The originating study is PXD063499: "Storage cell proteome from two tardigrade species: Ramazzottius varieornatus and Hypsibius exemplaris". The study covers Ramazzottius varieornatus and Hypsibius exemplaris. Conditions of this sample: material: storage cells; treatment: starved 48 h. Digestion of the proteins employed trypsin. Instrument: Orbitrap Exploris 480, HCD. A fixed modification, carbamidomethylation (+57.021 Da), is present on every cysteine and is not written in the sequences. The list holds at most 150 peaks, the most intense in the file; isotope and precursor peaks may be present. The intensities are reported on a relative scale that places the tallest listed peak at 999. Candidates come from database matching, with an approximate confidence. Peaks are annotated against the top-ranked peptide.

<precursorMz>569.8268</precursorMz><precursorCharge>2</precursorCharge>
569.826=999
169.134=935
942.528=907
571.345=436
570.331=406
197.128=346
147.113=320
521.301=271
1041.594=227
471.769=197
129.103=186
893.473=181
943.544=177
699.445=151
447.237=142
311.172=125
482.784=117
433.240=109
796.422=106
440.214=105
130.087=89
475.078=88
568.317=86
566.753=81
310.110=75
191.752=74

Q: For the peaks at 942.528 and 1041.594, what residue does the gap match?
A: gap=99.066; residue=valine (V); residue mass=99.068

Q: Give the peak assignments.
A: 147.11 y1, 699.45 y6, 942.53 y8, 471.77 y8++, 1041.59 y9, 521.30 y9++, 197.13 b2, 311.17 b3, 440.21 b4, 893.47 b8, 447.24 b8++, 129.10 y1-H2O, 130.09 y1-NH3, 169.13 a2, 569.83 parent++, 570.33 parent++ M+1

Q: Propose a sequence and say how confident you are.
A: PVNEKPEVVK [99%]

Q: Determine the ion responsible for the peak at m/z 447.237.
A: m/z 447.237, ion b8++, the first 8 residues (PVNEKPEV), charge 2+.

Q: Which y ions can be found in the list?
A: y1, y6, y8 and y9.

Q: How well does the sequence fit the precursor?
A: Calc. m/z 569.8270, error -0.3 ppm.